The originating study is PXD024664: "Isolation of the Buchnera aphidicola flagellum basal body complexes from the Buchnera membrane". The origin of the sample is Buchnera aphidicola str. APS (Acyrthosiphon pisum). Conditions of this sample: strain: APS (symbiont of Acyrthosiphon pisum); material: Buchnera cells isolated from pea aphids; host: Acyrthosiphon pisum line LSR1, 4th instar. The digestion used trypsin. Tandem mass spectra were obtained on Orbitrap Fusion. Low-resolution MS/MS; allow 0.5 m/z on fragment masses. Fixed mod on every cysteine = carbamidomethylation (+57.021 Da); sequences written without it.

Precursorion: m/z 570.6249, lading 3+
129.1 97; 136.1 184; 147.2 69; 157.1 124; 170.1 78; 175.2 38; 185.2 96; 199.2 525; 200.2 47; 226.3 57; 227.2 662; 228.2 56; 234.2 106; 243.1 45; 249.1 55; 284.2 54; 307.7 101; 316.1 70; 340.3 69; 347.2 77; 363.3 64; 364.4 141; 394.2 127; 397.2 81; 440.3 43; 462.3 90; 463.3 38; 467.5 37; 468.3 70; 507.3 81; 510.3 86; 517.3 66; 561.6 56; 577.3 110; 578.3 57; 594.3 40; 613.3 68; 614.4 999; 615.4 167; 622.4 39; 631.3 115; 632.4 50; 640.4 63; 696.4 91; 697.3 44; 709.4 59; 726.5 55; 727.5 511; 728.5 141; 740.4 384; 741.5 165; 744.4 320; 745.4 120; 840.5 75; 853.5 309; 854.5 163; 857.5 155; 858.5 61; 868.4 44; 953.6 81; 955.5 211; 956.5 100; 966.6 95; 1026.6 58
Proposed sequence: NKGEDSLIIYDDLSK
P(correct): 99%
Chemical formula: C74H120N18O28
Calculated monoisotopic mass: 1708.8519 Da
Precursor error: +0.5 ppm
Cleavages seen: 10 of 14
Marked peaks: 129.1 y1-H2O; 136.1 Imm-Y; 147.2 y1; 234.2 y2; 243.1 b2; 347.2 y3; 462.3 y4; 463.3 y4 M+1; 577.3 y5; 613.3 b6-H2O; 631.3 b6; 740.4 y6; 741.5 y6 M+1; 744.4 b7; 745.4 b7 M+1; 840.5 b8-NH3; 853.5 y7; 854.5 y7 M+1; 857.5 b8; 858.5 b8 M+1; 966.6 y8